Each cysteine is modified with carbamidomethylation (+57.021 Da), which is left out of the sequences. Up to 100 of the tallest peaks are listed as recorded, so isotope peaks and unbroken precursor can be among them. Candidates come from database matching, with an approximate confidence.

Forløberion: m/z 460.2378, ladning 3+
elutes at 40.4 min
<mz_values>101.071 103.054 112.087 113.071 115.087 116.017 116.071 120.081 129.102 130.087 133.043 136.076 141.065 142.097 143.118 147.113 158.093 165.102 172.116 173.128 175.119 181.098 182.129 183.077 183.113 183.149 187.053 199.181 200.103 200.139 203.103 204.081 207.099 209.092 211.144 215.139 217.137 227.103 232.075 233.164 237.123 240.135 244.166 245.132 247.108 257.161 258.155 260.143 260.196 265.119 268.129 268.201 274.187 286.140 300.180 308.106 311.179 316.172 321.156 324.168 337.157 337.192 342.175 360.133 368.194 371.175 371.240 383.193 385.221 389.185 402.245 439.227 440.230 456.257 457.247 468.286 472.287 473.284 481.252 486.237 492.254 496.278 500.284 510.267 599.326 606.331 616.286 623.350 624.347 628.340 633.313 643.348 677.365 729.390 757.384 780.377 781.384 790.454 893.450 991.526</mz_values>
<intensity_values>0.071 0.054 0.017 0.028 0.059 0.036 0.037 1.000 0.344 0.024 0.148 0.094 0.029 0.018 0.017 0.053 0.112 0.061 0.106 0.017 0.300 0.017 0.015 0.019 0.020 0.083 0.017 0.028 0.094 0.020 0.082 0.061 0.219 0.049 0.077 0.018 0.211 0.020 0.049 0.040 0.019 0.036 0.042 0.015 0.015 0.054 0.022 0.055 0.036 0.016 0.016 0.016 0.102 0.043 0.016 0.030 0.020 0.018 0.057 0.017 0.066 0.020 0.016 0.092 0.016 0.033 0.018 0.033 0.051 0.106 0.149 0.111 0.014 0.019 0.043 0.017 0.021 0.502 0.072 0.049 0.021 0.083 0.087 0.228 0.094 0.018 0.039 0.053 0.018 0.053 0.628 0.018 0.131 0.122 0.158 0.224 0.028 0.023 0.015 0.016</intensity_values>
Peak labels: 175.119 y1, 274.187 y2, 402.245 y3, 473.284 y4, 633.313 y5, 780.377 y6, 260.143 b2, 389.185 b3, 486.237 b4, 599.326 b5, 158.093 y1-NH3, 257.161 y2-NH3, 385.221 y3-NH3, 456.257 y4-NH3, 616.286 y5-NH3, 371.175 b3-H2O, 183.149 PL-CO internal, 200.103 AQ internal, 204.081 CA-CO internal, 209.092 EP-H2O internal, 211.144 PL internal, 227.103 EP internal, 232.075 CA internal, 308.106 FC internal, 360.133 CAQ internal, 101.071 Q immonium, 112.087 R-NH3 immonium, 120.081 F immonium, 133.043 C(cam) immonium, 781.384 y6 isotope
Peptide candidates:
1. MKEPLFCAQVR (confident, 99%)
Calculated mass: 1377.6897 Da | Intensity explained: 55% | Observed mass: 1377.692 Da | Order not fixed by the main ion series: M1-K2

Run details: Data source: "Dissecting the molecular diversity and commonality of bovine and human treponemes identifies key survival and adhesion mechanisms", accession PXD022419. The sample: material: cell pellet. Proteins were cut into peptides with trypsin. The experiment used Q Exactive as its mass spectrometer.